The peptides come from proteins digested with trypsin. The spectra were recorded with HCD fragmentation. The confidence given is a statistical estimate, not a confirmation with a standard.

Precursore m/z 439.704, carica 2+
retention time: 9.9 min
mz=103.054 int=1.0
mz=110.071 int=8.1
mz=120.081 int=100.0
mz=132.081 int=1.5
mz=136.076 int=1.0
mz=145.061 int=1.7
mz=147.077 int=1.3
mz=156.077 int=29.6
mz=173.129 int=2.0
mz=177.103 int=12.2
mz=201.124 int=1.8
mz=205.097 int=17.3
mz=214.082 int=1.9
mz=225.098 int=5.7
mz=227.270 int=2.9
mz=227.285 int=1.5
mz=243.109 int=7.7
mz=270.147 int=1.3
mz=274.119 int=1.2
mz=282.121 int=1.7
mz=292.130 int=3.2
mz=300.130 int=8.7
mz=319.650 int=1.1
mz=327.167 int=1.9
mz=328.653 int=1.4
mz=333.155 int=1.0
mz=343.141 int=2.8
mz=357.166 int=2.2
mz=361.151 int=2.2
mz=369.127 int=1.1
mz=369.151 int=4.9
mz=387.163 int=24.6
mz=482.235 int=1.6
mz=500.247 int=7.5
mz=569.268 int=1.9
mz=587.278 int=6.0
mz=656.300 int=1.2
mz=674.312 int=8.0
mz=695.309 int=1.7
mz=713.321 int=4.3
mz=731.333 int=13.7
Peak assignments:
y1 +H	156.077
y2 +S	243.109
y3 +G	300.130
y4 +S	387.163
y5 +I	500.247
y6 +S	587.278
y7 +S	674.312
y8 +G	731.333
b2 +FG	205.097
b3 +S	292.130
y2-18	225.098
y3-18	282.121
y4-18	369.151
y5-18	482.235
y6-18	569.268
y7-18	656.300
y7-18^2+	328.653
y8-18	713.321
y8-18^2+	357.166
b3-18	274.119
b4-18	361.151
a2	177.103
GS internal	145.061
SI-28 internal	173.129
SI internal	201.124
imm(H)	110.071
imm(F)	120.081
Possible sequences:
1. FGSSISGSH, near certain
Mods: none | Calculated monoisotopic mass: 877.3930 Da | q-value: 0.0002 | Precursor neutral mass: 877.393 Da | Order not shown by the fragments: none